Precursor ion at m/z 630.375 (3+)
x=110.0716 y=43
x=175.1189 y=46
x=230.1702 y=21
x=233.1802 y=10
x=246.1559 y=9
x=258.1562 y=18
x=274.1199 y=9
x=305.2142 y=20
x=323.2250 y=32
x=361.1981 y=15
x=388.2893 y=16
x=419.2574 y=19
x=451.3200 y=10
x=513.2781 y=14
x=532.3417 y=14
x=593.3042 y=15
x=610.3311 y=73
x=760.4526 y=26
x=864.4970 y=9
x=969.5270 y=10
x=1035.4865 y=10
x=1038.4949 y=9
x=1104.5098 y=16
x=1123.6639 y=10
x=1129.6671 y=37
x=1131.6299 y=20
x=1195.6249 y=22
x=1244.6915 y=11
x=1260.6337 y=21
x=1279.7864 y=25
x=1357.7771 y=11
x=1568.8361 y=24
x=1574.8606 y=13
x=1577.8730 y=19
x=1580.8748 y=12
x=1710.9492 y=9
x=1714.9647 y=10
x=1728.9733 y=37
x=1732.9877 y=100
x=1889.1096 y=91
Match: (+304.21)-NILDSK(+304.21)PPPGSR
How sure: 99%
Next best: none
Modified residues: a TMTpro tag on the N-terminus and a TMTpro tag on K6
Molecular formula: C71[13C]14H143N19[15N]4O24
Calculated mass: 1888.1027 Da
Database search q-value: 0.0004
Protein match: Coronin-6-like (LOC103058355, A0A9F2RFQ7)
Position in protein: 121-132
Taxon: Python bivittatus
Order not shown by the fragments: S5-K6, P8-S11
Fragment matches:
y1 175.12
whole tag 305.21
b1 419.26
y5 513.28
b2 532.34
y6-NH3 593.30
y6 610.33
b4 760.45
y8 1129.67
y9 1244.69
b6 1279.79
y10 1357.78
parent 1889.11

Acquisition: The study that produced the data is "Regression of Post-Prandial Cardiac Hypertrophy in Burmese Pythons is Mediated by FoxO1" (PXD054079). The biological material was derived from Python bivittatus. Conditions of this sample: material: heart ventricle tissue; mixed: pooled feeding timepoints (TMT multiplex). Protease: trypsin. What were the spectra measured on? Q Exactive HF-X. Fragment m/z values are singly charged equivalents where a charge could be assigned, and as recorded otherwise.